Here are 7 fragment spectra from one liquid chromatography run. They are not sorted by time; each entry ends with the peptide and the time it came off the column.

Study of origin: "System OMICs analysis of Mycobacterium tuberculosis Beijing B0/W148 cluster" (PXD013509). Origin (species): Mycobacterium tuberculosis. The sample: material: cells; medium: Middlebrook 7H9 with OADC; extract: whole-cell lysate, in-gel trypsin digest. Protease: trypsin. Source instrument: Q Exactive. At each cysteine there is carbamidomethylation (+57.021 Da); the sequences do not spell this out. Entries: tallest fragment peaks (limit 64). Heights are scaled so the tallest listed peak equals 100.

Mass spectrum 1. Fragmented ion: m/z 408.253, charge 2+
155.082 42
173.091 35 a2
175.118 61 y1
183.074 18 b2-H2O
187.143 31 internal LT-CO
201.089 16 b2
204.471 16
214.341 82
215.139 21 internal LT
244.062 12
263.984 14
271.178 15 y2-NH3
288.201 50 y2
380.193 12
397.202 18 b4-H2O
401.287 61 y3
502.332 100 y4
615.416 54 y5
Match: EALTLLR (firm, 99%)
RT: 40.6 min

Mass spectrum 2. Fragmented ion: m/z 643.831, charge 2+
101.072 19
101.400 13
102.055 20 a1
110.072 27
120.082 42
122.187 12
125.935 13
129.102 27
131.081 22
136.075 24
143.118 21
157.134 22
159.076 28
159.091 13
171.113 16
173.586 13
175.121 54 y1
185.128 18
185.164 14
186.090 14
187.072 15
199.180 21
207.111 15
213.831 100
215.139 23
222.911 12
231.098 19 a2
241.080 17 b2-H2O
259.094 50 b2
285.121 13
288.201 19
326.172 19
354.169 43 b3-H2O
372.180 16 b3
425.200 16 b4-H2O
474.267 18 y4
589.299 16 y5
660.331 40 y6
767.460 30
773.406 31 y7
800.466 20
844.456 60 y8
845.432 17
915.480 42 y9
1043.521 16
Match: EELAALADEVAR (firm, 99%)
RT: 47.0 min

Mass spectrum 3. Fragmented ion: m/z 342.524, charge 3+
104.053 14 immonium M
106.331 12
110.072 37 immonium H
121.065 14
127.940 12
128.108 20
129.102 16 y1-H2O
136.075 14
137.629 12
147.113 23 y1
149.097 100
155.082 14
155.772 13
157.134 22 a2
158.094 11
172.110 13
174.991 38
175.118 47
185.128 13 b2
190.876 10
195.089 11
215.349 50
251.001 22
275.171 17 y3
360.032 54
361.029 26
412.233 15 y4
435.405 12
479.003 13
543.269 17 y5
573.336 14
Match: LAQAVMHGAK (firm, 99%)
RT: 13.4 min

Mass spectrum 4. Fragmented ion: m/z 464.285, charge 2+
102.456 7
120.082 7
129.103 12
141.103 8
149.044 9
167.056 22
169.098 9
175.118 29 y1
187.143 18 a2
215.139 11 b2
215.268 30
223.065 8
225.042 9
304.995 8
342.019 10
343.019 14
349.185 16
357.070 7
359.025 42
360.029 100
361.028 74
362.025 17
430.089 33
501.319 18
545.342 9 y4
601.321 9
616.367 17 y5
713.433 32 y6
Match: LTPAEIKR (firm, 99%)
RT: 15.1 min

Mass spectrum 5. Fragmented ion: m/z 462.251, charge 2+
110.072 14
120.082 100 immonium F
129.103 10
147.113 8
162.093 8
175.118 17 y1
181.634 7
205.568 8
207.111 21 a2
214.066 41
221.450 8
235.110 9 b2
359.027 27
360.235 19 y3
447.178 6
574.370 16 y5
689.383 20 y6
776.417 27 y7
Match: FSDTIGKR (firm, 99%)
RT: 15.4 min

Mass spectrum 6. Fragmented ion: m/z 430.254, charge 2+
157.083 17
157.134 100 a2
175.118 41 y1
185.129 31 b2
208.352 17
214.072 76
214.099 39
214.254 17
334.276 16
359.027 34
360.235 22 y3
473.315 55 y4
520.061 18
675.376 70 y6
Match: ALSDLGKR (firm, 99%)
RT: 16.6 min

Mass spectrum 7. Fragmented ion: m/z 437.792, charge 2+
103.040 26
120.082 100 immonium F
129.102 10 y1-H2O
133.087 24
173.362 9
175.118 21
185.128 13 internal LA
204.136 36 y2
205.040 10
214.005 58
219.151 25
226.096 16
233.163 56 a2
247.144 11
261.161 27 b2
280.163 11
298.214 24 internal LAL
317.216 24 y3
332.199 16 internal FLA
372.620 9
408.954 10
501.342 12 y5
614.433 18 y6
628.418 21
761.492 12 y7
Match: IFLALLGK (firm, 99%)
RT: 60.2 min